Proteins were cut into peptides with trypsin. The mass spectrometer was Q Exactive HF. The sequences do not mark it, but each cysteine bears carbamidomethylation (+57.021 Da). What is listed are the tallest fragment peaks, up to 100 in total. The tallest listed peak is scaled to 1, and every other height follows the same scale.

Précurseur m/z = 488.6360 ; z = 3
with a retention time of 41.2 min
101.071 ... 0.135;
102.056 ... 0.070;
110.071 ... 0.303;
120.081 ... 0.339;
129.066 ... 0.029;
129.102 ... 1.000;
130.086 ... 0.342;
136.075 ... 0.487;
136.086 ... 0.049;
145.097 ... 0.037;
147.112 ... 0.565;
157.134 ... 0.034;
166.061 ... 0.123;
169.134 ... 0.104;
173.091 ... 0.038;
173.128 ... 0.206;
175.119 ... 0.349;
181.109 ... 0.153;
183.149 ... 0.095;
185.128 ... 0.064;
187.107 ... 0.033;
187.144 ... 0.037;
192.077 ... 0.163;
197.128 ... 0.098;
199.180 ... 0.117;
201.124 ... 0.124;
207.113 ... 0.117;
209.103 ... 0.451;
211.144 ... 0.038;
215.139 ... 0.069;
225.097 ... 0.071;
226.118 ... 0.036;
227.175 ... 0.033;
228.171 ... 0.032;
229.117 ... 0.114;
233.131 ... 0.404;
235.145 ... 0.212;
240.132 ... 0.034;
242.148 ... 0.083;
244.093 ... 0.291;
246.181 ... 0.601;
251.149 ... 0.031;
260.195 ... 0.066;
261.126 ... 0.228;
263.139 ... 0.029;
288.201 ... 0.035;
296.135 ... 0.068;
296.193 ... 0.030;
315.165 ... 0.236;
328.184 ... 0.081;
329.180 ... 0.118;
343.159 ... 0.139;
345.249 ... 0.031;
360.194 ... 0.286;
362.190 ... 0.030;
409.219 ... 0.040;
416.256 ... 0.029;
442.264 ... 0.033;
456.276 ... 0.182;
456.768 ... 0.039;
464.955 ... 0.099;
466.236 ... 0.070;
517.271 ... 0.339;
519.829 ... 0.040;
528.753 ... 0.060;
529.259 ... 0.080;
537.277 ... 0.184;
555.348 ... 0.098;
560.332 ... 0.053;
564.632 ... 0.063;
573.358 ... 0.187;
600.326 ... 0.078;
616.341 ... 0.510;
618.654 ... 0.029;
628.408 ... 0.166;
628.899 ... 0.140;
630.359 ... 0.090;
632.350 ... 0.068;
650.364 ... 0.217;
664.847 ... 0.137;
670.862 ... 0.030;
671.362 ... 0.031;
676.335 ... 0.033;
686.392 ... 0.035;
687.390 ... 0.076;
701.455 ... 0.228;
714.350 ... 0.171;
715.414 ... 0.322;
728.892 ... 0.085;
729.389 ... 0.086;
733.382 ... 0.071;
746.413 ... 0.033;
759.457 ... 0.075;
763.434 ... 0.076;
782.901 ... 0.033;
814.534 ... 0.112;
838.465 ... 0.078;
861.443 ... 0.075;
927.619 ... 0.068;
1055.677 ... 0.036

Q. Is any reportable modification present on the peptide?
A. No modifications to list.

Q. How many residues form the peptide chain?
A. 13 residues in total.

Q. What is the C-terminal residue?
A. Lysine, i.e. K.

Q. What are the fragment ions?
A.
147.11: y1 +K
246.18: y2 +V
345.25: y3 +V
173.13: y3++
573.36: y5 +VE
701.46: y6 +K
814.53: y7 +I
927.62: y8 +I
1055.68: y9 +Q
628.41: y11++ +SI
464.96: y12+++ +H
209.10: b2 +AH
296.14: b3 +S
409.22: b4 +I
537.28: b5 +Q
650.36: b6 +I
560.33: b10++
129.10: y1-H2O
130.09: y1-NH3
228.17: y2-H2O
456.28: y4-H2O
555.35: y5-H2O
519.83: y9-NH3++
632.35: b6-H2O
746.41: b7-NH3
181.11: a2
328.18: int. VEV
329.18: int. SIQ
442.26: int. SIQI
466.24: int. HSIQ
101.07: immonium Q
102.06: immonium E
110.07: immonium H

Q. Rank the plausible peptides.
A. AHSIQIIKVEVVK
Match probability: 99%
Alternatives: n/a